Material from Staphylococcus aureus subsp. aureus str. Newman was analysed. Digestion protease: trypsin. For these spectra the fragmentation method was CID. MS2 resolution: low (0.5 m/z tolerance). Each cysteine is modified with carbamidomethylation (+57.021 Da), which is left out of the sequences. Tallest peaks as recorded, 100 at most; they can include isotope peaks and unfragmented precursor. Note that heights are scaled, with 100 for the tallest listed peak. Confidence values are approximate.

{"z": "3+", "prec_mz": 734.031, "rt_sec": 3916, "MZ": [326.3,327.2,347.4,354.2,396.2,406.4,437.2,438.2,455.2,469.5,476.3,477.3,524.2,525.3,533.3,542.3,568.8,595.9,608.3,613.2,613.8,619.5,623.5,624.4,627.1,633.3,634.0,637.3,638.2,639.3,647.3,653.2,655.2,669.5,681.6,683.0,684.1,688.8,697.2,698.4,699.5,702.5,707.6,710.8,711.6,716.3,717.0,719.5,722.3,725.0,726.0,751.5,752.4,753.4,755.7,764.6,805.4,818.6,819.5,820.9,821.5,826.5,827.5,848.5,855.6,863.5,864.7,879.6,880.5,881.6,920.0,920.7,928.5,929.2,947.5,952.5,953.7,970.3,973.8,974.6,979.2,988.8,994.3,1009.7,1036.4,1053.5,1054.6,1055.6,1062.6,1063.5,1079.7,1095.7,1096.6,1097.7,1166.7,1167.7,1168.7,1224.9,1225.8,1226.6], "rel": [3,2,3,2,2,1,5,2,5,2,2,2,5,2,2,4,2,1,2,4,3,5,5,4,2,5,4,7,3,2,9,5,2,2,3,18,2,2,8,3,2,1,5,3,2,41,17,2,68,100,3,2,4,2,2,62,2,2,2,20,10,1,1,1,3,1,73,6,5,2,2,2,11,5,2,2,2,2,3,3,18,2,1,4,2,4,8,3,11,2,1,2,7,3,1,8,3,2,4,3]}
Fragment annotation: 455.2 [b4-18], 633.3 [y10^2], 647.3 [y16-18^3], 683.0 [y11^2 or b12^2], 764.6 [y12^2], 820.9 [y13^2], 864.7 [y14^2], 928.5 [y15^2], 979.2 [y16^2]
Peptide: ENTQSLYVEAQTEEQVR[Label:13C(6)15N(4)]R[Label:13C(6)15N(4)] [near certain, 99%]
Modified residues: a heavy SILAC label on R17 and a heavy SILAC label on R18
Calculated monoisotopic mass: 2199.0671 Da
Intensity explained: 31%
From protein: DNA-directed RNA polymerase subunit epsilon (rpoY, Q931U1)
Residues: 19-36
Protein's organism: Staphylococcus aureus
Precursor neutral mass: 2199.071 Da
Stretches of unproven order: E1-N2, Y7-V8, E9-R18